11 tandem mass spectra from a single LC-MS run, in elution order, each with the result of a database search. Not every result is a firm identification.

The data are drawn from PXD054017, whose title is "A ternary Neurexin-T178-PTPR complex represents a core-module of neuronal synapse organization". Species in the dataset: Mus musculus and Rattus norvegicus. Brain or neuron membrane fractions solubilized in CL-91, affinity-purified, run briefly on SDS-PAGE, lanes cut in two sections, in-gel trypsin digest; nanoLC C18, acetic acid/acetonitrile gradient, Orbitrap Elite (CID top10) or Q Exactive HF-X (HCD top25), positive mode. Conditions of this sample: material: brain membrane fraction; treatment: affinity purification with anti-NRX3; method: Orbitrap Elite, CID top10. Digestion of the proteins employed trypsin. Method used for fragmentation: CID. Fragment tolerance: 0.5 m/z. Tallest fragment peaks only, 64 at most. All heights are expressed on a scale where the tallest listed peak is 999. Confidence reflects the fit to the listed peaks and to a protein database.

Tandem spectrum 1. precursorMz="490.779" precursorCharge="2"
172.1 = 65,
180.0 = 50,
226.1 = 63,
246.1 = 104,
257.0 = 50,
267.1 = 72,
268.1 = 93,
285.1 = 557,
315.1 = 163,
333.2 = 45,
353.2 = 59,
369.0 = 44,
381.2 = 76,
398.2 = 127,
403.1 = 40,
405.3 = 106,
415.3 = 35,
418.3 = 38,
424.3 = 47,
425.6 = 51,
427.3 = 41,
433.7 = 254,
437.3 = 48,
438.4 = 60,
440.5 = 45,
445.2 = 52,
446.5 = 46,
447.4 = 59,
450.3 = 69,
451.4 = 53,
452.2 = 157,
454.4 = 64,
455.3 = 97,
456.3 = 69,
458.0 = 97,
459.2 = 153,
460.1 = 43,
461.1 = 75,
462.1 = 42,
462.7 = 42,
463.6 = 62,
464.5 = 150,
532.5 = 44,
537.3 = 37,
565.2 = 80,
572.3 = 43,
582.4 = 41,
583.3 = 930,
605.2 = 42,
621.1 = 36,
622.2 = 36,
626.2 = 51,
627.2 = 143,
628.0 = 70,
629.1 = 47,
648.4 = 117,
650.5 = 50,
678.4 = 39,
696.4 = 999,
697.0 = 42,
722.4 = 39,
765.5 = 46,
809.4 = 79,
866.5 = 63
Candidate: NGLILHT[Formyl]GK
Estimated confidence: medium, 80%
Runners-up: NGLILHTGK[Formyl], very low, 5%
Fragment annotation (first sequence): {"172.1": "b2", "267.1": "b3-H2O", "268.1": "b3-NH3", "285.1": "b3", "315.1": "y3-H2O", "333.2": "y3", "381.2": "b4-NH3", "398.2": "b4", "405.3": "y7++", "433.7": "y8++", "452.2": "y4-H2O", "565.2": "y5-H2O", "583.3": "y5", "648.4": "b6", "678.4": "y6-H2O", "696.4": "y6", "809.4": "y7", "866.5": "y8"}

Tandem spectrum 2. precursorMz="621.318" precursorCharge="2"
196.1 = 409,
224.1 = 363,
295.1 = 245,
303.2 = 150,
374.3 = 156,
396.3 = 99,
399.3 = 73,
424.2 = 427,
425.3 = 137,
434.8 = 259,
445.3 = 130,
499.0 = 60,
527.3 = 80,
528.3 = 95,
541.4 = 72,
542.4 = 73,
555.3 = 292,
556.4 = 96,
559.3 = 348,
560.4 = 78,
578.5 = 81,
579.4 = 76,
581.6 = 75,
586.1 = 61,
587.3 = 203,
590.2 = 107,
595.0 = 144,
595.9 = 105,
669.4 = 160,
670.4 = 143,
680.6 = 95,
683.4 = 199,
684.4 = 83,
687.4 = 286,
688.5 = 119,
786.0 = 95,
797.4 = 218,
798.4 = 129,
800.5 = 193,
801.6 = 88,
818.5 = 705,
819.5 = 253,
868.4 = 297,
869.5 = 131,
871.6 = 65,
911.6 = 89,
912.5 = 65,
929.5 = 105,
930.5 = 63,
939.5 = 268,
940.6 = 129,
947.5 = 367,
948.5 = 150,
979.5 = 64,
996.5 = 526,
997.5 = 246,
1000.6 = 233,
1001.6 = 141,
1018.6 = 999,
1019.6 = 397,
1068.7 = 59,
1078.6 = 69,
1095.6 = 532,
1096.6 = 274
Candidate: unidentified

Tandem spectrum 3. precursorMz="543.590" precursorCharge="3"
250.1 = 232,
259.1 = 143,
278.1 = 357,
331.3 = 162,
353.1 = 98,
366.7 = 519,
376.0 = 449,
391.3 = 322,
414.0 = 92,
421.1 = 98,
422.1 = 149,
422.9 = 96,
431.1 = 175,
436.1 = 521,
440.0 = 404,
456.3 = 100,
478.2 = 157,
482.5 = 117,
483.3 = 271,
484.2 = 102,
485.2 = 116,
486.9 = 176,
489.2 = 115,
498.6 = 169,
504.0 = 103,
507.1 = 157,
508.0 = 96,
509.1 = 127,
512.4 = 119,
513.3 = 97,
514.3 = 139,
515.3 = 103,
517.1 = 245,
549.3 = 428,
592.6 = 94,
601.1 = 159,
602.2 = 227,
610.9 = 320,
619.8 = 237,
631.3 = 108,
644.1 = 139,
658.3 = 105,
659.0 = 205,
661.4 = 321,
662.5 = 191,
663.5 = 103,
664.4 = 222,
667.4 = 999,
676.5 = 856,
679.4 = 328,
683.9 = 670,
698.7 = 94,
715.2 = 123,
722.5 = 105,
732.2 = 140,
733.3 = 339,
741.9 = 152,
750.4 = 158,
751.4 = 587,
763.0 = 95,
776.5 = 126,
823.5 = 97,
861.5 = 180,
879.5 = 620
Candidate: NYISNSAQSN[Deamidated]GTLMK
Estimated confidence: high, 99%
Intensity explained: 53%
Cleavages seen: 8 of 14
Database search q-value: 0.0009
Fragment annotation: {"250.1": "a2", "278.1": "b2 or y2", "366.7": "b7-H2O++", "376.0": "b7++", "391.3": "y3", "440.0": "b8++", "478.2": "b4", "483.3": "b9++", "549.3": "y5", "610.9": "b12-H2O++ or y12-H2O++", "619.8": "b12++ or y12++", "661.4": "b6-H2O", "664.4": "y6", "667.4": "b13-H2O++ or y13-H2O++", "676.5": "y13++ or b13++", "679.4": "b6", "741.9": "b14++", "750.4": "b7", "751.4": "y7", "879.5": "y8"}

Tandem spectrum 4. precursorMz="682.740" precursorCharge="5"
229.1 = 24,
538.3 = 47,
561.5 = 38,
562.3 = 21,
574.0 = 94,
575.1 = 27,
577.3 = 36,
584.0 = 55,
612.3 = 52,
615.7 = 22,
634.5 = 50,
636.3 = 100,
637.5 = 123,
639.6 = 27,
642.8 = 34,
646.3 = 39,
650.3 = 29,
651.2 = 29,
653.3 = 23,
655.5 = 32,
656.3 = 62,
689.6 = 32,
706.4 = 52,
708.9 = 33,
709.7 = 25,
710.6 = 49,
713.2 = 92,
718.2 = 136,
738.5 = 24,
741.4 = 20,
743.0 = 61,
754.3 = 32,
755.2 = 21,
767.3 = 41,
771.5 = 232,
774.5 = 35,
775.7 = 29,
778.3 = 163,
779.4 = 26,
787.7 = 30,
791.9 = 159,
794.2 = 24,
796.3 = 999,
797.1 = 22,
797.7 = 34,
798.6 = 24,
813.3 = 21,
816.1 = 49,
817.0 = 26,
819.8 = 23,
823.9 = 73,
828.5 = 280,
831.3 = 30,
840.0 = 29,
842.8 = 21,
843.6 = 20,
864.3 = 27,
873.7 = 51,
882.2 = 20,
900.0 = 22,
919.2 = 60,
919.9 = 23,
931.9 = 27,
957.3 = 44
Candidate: VEVNVIHTANPVEHANHMAAQPQFVHPEHR as its M+1 isotope
Estimated confidence: fairly high, 95%
Intensity explained: 14%
Cleavages seen: 5 of 29
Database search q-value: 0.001
Fragment annotation: {"229.1": "b2", "538.3": "y4", "574.0": "y9++", "636.3": "b6-H2O", "637.5": "b12++ or b6-NH3", "778.3": "y20+++", "900.0": "y15++"}

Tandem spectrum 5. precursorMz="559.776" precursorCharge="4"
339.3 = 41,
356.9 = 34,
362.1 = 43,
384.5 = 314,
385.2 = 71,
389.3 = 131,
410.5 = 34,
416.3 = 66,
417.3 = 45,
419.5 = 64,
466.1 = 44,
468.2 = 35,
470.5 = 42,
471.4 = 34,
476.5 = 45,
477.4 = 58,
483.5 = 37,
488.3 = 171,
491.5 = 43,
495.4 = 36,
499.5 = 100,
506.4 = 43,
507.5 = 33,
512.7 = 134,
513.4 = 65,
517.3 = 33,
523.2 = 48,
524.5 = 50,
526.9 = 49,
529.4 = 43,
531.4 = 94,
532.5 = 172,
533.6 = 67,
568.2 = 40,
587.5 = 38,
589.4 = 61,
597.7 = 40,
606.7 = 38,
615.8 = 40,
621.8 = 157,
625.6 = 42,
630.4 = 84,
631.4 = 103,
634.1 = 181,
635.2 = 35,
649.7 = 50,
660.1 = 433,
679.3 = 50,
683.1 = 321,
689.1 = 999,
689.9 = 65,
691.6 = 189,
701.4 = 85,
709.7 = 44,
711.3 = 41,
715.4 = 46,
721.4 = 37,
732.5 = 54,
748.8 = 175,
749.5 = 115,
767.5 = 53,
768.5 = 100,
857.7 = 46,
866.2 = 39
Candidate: GN[Deamidated]SDRPLNDNQWHNVVITR
Estimated confidence: very low, 30%
Runners-up: GNSDRPLNDN[Deamidated]QWHNVVITR, very low, 25%; GNSDRPLN[Deamidated]DNQWHNVVITR, very low, 25%; GNSDRPLNDNQ[Deamidated]WHNVVITR, very low, 15%
Fragment annotation (first sequence): {"389.3": "y3", "488.3": "y4", "499.5": "y12+++", "512.7": "b13+++ or y8++", "587.5": "y5", "634.1": "y10++", "660.1": "y16+++", "689.1": "y17+++", "691.6": "y11++", "701.4": "y6", "748.8": "y12++", "768.5": "b13++"}

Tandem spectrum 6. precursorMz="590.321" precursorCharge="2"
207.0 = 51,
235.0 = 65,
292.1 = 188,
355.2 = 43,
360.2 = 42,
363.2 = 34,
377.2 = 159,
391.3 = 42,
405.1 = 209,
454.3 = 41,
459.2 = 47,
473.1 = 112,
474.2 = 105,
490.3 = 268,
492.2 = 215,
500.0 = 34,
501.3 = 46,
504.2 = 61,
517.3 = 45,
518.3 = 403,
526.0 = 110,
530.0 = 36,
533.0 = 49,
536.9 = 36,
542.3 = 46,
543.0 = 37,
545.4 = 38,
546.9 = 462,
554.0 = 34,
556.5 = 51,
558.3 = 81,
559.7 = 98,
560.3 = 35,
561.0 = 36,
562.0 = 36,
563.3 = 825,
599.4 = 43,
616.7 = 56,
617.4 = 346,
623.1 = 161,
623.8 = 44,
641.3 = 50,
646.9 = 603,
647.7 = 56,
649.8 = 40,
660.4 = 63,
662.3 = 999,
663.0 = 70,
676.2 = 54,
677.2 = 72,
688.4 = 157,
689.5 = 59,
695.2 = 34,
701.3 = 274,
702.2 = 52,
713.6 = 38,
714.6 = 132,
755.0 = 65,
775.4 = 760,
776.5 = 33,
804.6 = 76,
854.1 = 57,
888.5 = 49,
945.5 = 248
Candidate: AYGLLVATTS[Formyl]R
Estimated confidence: low, 40%
Runners-up: AYGLLVATT[Formyl]SR, very low, 30%; AYGLLVAT[Formyl]TSR, very low, 20%
Fragment annotation (first sequence): {"235.0": "b2", "292.1": "b3", "377.2": "a4", "391.3": "y3", "405.1": "b4", "490.3": "a5", "492.2": "y4", "518.3": "b5", "563.3": "y5", "599.4": "b6-H2O", "617.4": "b6", "660.4": "a7", "662.3": "y6", "688.4": "b7", "689.5": "b7 13C", "775.4": "y7", "776.5": "y7 13C", "888.5": "y8", "945.5": "y9"}

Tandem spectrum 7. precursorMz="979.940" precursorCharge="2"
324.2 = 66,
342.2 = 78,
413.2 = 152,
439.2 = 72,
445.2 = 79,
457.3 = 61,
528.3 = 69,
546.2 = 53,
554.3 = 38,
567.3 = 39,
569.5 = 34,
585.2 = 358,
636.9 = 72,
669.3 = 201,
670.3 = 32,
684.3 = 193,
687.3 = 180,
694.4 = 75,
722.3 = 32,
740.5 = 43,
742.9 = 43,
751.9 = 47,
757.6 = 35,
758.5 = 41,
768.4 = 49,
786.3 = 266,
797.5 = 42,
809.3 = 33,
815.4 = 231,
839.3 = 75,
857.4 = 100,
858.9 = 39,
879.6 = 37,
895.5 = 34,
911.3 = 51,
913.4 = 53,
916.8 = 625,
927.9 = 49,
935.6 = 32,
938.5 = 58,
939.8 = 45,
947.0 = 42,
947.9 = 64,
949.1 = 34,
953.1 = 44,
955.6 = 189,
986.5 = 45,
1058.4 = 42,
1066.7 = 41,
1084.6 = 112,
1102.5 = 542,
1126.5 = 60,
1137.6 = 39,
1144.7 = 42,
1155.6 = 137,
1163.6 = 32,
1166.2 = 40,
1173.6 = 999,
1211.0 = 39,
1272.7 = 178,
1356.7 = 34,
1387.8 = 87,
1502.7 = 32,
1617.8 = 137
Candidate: LT[Formyl]VDDDVAEGTMVGDHTR
Estimated confidence: low, 60%
Runners-up: [Formyl]-LTVDDDVAEGTMVGDHTR, very low, 25%; another sequence or form, very low, 15%
Fragment annotation (first sequence): {"324.2": "b3-H2O", "342.2": "b3", "413.2": "y3", "439.2": "b4-H2O", "457.3": "b4", "528.3": "y4", "554.3": "b5-H2O", "567.3": "y5-H2O", "585.2": "y5", "636.9": "y12++", "669.3": "b6-H2O", "684.3": "y6", "687.3": "b6", "694.4": "y13++", "751.9": "y14++", "758.5": "a7", "768.4": "b7-H2O", "786.3": "b7", "815.4": "y7", "839.3": "b8-H2O", "857.4": "b8", "858.9": "y16++", "955.6": "y9-H2O", "986.5": "b9", "1084.6": "y10-H2O", "1102.5": "y10", "1126.5": "b11-H2O", "1155.6": "y11-H2O", "1173.6": "y11", "1272.7": "y12", "1356.7": "b13-H2O", "1502.7": "y14", "1617.8": "y15"}

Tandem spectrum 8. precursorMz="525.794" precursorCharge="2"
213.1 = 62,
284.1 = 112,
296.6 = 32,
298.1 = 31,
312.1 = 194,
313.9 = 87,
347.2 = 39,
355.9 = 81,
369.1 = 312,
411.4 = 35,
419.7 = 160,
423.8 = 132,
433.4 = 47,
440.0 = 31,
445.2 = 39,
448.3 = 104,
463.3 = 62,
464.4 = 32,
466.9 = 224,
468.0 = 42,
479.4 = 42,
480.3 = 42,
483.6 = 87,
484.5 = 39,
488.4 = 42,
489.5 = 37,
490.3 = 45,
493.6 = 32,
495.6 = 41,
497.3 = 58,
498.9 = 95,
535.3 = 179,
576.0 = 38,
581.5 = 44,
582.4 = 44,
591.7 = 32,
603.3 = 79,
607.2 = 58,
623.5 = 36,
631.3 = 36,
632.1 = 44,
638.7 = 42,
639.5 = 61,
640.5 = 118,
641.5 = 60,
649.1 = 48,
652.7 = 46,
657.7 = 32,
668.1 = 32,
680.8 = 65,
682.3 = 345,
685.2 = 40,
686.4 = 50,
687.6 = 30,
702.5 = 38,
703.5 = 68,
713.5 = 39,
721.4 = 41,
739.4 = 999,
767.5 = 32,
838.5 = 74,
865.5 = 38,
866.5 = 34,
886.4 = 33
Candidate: [Formyl]-LAVGFSTTVK
Estimated confidence: fairly high, 85%
Runners-up: another sequence or form, very low, 15%
Intensity explained: 52%
Cleavages seen: 6 of 9
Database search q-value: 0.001
Fragment annotation: {"213.1": "b2", "284.1": "a3", "312.1": "b3", "347.2": "y3", "369.1": "b4", "419.7": "y8++", "448.3": "y4", "535.3": "y5", "603.3": "b6", "682.3": "y6", "686.4": "b7-H2O", "721.4": "y7-H2O", "739.4": "y7", "838.5": "y8", "886.4": "b9-H2O"}

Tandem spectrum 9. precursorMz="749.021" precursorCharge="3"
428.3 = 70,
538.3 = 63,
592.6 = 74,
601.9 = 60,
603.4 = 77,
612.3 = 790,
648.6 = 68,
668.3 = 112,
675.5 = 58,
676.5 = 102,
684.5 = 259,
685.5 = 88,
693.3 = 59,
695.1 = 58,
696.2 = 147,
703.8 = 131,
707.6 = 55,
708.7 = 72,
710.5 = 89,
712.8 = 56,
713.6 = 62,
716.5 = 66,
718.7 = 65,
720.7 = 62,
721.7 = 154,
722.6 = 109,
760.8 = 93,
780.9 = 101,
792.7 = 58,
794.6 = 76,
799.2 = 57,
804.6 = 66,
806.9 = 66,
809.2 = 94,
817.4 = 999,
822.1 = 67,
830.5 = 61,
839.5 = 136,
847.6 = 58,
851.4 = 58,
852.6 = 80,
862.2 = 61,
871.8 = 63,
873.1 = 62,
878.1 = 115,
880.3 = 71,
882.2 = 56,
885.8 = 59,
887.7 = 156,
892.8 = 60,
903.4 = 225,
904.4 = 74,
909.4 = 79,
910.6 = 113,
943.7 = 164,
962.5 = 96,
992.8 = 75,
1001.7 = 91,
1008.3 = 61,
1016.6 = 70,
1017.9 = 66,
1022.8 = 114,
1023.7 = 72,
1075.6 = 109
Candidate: NVGNNSFNDIMEANLPSPSPK
Estimated confidence: fairly high, 90%
Intensity explained: 41%
Cleavages seen: 9 of 20
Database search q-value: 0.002
Fragment annotation: {"428.3": "y4", "538.3": "b10++", "612.3": "y6", "668.3": "b12++", "703.8": "b13++", "760.8": "b14++", "817.4": "b15++", "839.5": "y8", "909.4": "b17++", "910.6": "y9", "962.5": "b9", "1001.7": "b19++", "1016.6": "y19++", "1075.6": "b10"}

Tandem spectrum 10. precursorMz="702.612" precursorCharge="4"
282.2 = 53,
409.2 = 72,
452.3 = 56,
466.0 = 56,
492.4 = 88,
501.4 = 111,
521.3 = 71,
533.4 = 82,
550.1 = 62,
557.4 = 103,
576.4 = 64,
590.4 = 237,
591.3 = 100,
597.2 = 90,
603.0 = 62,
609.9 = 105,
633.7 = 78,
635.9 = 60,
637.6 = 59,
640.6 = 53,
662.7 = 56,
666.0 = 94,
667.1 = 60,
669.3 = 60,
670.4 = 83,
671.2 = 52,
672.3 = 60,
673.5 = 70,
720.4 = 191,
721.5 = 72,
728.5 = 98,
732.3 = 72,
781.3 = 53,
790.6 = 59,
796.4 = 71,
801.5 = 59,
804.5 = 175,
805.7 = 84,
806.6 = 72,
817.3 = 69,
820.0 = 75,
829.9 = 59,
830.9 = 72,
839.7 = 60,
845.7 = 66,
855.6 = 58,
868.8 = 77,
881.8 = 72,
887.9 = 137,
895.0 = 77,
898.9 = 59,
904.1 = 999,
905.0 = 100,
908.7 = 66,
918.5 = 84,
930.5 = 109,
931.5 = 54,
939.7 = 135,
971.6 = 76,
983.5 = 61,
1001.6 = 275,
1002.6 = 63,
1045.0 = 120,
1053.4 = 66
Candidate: TTAPSVYPLAPVC[Carbamidomethyl]GGTTGSSVTLGC[Propionamide]LVK
Estimated confidence: very low, 35%
Runners-up: another sequence or form, medium, 65%
Fragment annotation: {"452.3": "y8++", "501.4": "b10++", "533.4": "y4", "557.4": "b6", "590.4": "y5", "591.3": "y5 13C", "720.4": "b7", "721.5": "b7 13C", "804.5": "y7", "805.7": "y7 13C", "855.6": "y17++", "904.1": "y18++", "930.5": "b9", "931.5": "b9 13C", "939.7": "y19++", "983.5": "b10-H2O", "1001.6": "b10", "1045.0": "y21++"}

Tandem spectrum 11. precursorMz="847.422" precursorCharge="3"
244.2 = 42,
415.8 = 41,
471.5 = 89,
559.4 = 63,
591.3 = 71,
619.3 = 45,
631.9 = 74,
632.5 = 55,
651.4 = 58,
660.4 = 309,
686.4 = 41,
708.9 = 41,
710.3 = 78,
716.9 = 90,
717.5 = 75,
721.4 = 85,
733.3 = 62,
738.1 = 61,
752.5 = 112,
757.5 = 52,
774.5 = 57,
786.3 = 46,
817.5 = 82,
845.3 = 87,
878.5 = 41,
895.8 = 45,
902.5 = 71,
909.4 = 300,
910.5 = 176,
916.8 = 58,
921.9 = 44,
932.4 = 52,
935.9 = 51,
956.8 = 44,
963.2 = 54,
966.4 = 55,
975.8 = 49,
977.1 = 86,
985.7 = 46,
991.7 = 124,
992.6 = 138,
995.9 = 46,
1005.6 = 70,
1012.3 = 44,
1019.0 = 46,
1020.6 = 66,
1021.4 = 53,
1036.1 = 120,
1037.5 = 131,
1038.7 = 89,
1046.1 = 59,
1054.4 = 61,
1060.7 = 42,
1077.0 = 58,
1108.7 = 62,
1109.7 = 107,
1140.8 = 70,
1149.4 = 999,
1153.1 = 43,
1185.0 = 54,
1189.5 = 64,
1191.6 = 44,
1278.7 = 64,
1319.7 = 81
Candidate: [Formyl]-NLDLKGDLYMAGLAQGMYSNLPK
Estimated confidence: medium, 65%
Runners-up: NLDLK[Formyl]GDLYMAGLAQGMYSNLPK, very low, 10%; another sequence or form, very low, 25%
Fragment annotation (first sequence): {"244.2": "y2", "471.5": "y4", "631.9": "b11++", "660.4": "b12++", "716.9": "b13++", "721.4": "y6", "752.5": "b14++", "845.3": "b16++", "909.4": "y8", "1037.5": "y9", "1038.7": "y9 13C", "1060.7": "b9", "1108.7": "y10", "1149.4": "b21++", "1191.6": "b10", "1278.7": "y12", "1319.7": "b12"}